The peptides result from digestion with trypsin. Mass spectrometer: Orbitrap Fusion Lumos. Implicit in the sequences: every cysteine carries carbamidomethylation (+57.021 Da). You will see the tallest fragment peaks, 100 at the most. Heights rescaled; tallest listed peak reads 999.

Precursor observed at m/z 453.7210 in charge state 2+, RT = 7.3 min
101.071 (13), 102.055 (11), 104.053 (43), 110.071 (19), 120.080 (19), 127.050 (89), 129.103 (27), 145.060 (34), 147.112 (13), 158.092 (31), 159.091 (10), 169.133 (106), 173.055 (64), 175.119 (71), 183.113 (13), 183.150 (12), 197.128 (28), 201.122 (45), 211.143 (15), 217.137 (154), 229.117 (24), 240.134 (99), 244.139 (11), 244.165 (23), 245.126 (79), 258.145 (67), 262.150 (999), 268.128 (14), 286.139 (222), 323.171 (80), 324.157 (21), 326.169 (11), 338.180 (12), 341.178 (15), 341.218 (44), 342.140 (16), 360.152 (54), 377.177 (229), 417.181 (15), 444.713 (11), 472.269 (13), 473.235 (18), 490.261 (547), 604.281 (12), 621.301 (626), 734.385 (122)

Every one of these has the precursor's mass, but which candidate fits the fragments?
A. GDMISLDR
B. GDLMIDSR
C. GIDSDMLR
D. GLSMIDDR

GDLMIDSR, option B. Series b and y, matched ions: 5 for A, 9 for B, 3 for C and 2 for D.

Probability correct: 99%
What each peak is:
- 104.053: immonium M
- 145.060: a(2)
- 158.092: y(1)-NH3
- 173.055: b(2)
- 175.119: y(1)
- 201.122: int(DL-CO)
- 229.117: int(DL)
- 244.139: y(2)-H2O
- 245.126: y(2)-NH3
- 258.145: a(3)
- 262.150: y(2)
- 268.128: b(3)-H2O
- 286.139: b(3)
- 360.152: y(3)-NH3
- 377.177: y(3)
- 417.181: b(4)
- 444.713: precursor-H2O++
- 473.235: y(4)-NH3
- 490.261: y(4)
- 604.281: y(5)-NH3
- 621.301: y(5)
- 734.385: y(6)